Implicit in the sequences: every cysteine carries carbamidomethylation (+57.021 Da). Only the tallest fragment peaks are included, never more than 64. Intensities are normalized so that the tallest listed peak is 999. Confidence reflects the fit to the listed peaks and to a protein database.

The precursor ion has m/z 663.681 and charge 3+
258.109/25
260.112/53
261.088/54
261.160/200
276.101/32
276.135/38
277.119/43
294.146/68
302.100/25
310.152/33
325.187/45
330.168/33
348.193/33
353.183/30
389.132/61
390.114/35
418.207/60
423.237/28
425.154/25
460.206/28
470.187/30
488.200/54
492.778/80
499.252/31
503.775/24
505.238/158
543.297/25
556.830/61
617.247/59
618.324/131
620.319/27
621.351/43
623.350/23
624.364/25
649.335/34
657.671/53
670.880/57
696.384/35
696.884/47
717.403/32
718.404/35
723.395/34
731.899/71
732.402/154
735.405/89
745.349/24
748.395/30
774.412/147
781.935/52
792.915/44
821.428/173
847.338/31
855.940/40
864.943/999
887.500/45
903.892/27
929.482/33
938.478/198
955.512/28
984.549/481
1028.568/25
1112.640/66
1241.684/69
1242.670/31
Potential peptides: {"LFSGDEVEKPIGVLSGGER": 0.99}
Formula: C87H141N23O30; Monoisotopic mass: 1988.0215 Da; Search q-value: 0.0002; Source protein: Probable ATP-binding protein YbiT (MXAN_3339, Q1D735); Protein positions: 432-450; Observed mass: 1988.021 Da; Termini: one end was not made by the enzyme; Stretches of unproven order: G12-V13, G16-R19
What each peak is: y17(2+) (864.943), y10 (984.549), b2 (261.160), y18(2+) (938.478), y16(2+) (821.428), y5 (505.238), y8 (774.412), y6 (618.324), y14(2+) (735.405), y10(2+) (492.778), y12 (1241.684), y11 (1112.640), SGDE internal (389.132), y11(2+) (556.830), y4 (418.207), y13(2+) (670.880), p-H2O(3+) (657.671), y9 (887.500), y15(2+) (792.915), y12(2+) (621.351), y17-H2O(2+) (855.940), y18-H2O(2+) (929.482), b3 (348.193), GDE internal (302.100)

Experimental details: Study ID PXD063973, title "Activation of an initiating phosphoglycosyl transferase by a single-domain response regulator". The sample comes from Myxococcus xanthus DK 1622. Recorded for this sample: strain: DK1622 background; material: cells. The sample was digested using trypsin. The mass spectrometer used was Orbitrap Exploris 480, with HCD as the fragmentation method.